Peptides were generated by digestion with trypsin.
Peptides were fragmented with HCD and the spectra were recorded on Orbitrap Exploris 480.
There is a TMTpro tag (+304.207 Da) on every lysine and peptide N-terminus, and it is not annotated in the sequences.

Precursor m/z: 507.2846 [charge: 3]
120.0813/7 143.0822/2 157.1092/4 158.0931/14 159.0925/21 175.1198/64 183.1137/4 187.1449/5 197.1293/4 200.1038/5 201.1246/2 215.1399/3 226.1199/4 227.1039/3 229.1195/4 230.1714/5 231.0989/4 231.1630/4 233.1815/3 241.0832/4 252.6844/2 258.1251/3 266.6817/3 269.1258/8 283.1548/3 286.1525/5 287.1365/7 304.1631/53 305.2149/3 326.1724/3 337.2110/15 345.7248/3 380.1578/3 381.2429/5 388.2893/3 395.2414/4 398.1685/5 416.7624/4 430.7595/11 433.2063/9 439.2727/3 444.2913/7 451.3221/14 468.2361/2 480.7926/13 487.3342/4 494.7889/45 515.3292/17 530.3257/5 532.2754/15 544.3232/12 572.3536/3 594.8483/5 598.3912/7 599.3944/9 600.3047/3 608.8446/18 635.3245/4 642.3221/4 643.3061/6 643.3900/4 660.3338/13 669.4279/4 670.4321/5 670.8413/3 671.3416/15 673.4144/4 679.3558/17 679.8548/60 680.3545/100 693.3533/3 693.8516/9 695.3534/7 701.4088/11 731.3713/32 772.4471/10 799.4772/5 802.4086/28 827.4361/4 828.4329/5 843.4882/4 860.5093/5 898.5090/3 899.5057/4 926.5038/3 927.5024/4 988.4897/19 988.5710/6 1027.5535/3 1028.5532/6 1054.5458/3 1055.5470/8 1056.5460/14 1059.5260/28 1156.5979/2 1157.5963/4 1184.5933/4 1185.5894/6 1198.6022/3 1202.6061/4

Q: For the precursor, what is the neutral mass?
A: Neutral mass = 3 × (m/z − 1.00728) = 1518.832 Da.

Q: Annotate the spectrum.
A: 143.0822 = int(AA) | 157.1092 = y1-H2O | 158.0931 = y1-NH3 | 159.0925 = immonium W | 175.1198 = y1 | 200.1038 = int(AQ) | 201.1246 = int(VE-CO) | 229.1195 = int(VE) | 231.1630 = b1++ | 258.1251 = y4-NH3++ | 266.6817 = b2++ | 286.1525 = y2-H2O | 287.1365 = y2-NH3 | 304.1631 = y2 | 305.2149 = tag ion | 395.2414 = b4++ | 430.7595 = b5++ | 433.2063 = y3 | 494.7889 = b6++ | 515.3292 = b2-NH3 | 532.2754 = y4 | 544.3232 = b7++ | 608.8446 = b8++ | 642.3221 = y5-H2O | 643.3061 = y5-NH3 | 660.3338 = y5 | 701.4088 = b3-NH3 | 731.3713 = y6 | 772.4471 = b4-NH3 | 802.4086 = y7 | 843.4882 = b5-NH3 | 860.5093 = b5 | 988.4897 = y8 | 988.5710 = b6 | 1059.5260 = y9

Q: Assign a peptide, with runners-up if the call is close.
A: RAWAAQVEER (prob. 0.99)

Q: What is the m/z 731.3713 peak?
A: m/z 731.3713, ion y6, the last 6 residues (AQVEER), charge 1+.

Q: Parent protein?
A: Coiled-coil domain-containing protein 177 (Ccdc177, Q3UHB8), residues 392 to 401.

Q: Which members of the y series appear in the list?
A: y1, y2, y3, y4, y5, y6, y7, y8 and y9.

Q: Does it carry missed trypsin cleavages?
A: After R1; 1 in total.